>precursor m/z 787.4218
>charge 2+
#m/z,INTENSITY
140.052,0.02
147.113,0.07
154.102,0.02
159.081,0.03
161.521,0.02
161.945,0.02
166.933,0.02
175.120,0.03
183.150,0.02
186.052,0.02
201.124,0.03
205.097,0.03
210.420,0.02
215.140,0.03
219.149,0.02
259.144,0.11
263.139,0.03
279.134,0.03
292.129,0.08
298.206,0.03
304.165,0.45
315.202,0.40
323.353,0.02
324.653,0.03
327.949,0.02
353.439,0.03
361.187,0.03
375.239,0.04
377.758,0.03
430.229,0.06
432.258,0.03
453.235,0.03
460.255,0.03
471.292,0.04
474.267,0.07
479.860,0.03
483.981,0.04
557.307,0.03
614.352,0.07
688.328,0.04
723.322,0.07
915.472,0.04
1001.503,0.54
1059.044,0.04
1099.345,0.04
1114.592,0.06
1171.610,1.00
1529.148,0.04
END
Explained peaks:
147.113 → y1 +K
315.202 → y3 +PA
430.229 → y4 +D
614.352 → y6 +AL
1001.503 → y9 +SNW
1114.592 → y10 +I
1171.610 → y11 +G
304.165 → b3 +VGF
460.255 → b5 +VG
201.124 → y2-NH3
432.258 → a5
205.097 → int(GF)
361.187 → int(GFVG)
Rank 1: VGFVGISNWALDPAK (confidence 99%)
Molecular formula: C74H112N18O20 | Monoisotopic mass: 1572.8300 Da | Explained intensity: 69% | Backbone bonds with an ion: 8 of 14

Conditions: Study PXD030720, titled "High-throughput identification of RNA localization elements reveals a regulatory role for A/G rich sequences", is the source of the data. Sample source (organism): Mus musculus. Recorded for this sample: material: RNA pull-down eluate from differentiated neuronal cell lysate; extract: desthiobiotinylated RNA affinity purification. Proteins were proteolysed with trypsin. Instrument = Q Exactive HF. Fragments with a clear isotope pattern were recalculated as singly charged ions.